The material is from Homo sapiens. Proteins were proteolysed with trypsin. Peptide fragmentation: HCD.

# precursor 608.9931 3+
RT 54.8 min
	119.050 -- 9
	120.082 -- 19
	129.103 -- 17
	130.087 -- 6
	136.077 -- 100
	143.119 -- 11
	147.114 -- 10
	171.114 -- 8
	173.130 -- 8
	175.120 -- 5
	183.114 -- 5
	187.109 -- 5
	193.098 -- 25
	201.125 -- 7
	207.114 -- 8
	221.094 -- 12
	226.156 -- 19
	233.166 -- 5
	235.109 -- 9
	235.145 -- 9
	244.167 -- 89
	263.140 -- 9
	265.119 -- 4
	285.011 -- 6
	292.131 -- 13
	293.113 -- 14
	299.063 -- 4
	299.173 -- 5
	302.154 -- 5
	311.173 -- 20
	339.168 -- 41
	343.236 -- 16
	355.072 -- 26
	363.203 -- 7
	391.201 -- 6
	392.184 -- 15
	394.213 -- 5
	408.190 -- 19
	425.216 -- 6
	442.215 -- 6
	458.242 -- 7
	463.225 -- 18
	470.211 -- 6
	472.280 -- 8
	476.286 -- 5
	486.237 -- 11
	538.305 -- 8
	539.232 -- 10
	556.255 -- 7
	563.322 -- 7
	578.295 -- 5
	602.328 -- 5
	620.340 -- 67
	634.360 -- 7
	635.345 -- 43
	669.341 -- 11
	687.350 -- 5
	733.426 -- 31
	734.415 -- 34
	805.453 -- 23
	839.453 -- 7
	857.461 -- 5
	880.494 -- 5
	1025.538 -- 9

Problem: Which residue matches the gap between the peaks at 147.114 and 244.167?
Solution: Observed difference: 97.053. Matching residue: proline (P). Residue mass: 97.053.

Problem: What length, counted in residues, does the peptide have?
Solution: Its length is 17 residues.

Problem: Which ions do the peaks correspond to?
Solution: y1 (147.11); y2 (244.17); y3 (343.24); y4 (472.28); y5 (635.35); y6 (734.42); y7 (805.45); y9 (1025.54); b2 (171.11); b3 (299.17); b7 (687.35); b9 (857.46); y1-18 (129.10); y1-17 (130.09); y2-18 (226.16); b4-17 (339.17); b5-17 (470.21); b7-18 (669.34); b9-18 (839.45); a2 (143.12); internal LS-28 (173.13); internal LS-18 (183.11); internal GY-28 (193.10); internal LS (201.13); internal YA-28 (207.11); internal GY (221.09); internal YA (235.11); internal VY-28 (235.15); internal VY (263.14); internal YQ(+0.98)-28 (265.12); internal GYA (292.13); internal YQ(+0.98) (293.11); internal GML (302.15); internal GYAV (391.20); internal VYQ(+0.98) (392.18); internal AVYQ(+0.98) (463.23); Y immonium (136.08)

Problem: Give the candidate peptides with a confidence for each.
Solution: IGQGMLSIGYAVYQ(+0.98)VPK
Conf.: 0.99
Also possible: none close

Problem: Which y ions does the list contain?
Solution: y1, y2, y3, y4, y5, y6, y7 and y9.

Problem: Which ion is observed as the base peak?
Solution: Ion Y immonium is the peak at m/z 136.077: the immonium ion of tyrosine.

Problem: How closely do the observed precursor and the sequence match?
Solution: The m/z calculates to 608.9903, so the error is +4.6 ppm.

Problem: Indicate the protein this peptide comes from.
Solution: Calpain-8 (CAPN8, A6NHC0), residues 424 to 440.